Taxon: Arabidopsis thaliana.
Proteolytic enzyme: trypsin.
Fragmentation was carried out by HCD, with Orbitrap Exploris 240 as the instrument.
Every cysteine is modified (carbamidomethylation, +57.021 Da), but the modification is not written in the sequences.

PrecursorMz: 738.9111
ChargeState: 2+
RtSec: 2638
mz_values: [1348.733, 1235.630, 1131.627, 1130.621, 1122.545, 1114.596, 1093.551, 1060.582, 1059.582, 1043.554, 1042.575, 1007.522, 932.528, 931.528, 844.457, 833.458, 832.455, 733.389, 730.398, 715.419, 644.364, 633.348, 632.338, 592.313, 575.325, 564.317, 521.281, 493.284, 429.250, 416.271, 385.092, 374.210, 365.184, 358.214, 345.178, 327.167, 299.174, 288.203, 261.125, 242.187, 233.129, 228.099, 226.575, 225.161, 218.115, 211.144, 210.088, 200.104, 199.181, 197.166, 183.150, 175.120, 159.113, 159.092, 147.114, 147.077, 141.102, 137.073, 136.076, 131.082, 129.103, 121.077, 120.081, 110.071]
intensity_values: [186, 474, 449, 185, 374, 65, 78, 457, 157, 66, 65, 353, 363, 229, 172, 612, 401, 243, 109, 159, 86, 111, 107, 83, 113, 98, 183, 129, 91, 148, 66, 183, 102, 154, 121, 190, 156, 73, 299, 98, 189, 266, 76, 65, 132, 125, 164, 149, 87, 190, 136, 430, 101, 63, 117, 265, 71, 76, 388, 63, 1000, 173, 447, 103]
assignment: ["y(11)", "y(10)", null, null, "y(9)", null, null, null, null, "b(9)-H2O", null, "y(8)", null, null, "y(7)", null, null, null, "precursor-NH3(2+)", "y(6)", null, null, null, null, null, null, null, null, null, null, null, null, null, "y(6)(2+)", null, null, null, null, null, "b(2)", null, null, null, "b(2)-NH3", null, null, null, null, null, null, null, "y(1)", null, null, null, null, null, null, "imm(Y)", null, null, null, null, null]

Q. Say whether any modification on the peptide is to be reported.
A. Nope.

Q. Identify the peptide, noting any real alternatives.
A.
#1 KLLDYEALDLQR, almost certain
Another precursor seems to contribute: ASSVAQVVTSLQER (2+, m/z 737.90): b(4) 345.178 | y(5) 632.338 | y(6) 733.389 | y(7) 832.455 | y(8) 931.528 | y(9) 1059.582 | y(10) 1130.621